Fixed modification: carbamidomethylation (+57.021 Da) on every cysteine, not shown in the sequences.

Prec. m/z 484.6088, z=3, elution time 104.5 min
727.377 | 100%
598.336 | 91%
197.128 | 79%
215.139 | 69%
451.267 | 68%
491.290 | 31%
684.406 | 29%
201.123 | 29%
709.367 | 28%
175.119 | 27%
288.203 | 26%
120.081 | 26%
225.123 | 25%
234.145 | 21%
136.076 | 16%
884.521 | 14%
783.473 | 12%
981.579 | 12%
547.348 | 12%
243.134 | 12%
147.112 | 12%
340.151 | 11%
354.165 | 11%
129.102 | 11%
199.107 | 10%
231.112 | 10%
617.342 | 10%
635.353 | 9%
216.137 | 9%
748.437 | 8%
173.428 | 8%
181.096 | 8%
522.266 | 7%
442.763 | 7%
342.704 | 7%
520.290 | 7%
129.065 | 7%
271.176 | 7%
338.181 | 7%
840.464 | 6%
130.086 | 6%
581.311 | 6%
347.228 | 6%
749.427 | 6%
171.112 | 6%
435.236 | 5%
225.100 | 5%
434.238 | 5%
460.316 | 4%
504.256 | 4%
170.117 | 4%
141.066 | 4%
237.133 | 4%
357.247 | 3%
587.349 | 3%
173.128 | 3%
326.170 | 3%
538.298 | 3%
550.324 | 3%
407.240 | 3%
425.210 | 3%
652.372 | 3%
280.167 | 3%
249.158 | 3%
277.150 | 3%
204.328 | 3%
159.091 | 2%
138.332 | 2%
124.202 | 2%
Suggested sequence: ELDLPTVHSIISK (confidence 0.99)
PTMs: none
Formula: C65H110N16O21
Mass error: +1.0 ppm
Intensity explained: 41%
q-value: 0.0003
Specificity: one end was not made by the enzyme
Residues the ladder does not order: E1-L2, D3-L4
Assignments: y1 147.112; y2 234.145; y3 347.228; y4 460.316; y5 547.348; y6 684.406; y6++ 342.704; y7 783.473; y8 884.521; y8++ 442.763; y9 981.579; y9++ 491.290; b2 243.134; y1-H2O 129.102; y1-NH3 130.086; y2-H2O 216.137; b2-H2O 225.123; b3-H2O 340.151; a2 215.139; int(DLP) 326.170; int(TVH) 338.181; int(PTVH) 435.236; int(HSII) 451.267; int(PTVHS) 522.266; int(PTVHSI) 635.353

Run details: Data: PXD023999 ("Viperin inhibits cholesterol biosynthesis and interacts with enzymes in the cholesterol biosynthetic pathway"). Organism(s): Homo sapiens. Sample conditions: strain: HEK293T; material: cells; genotype: 3x-FLAG empty vector; treatment: anti-FLAG pull-down; extract: anti-FLAG immunoprecipitation. Enzymatic digestion was performed using trypsin. Acquisition: HCD on Orbitrap Fusion.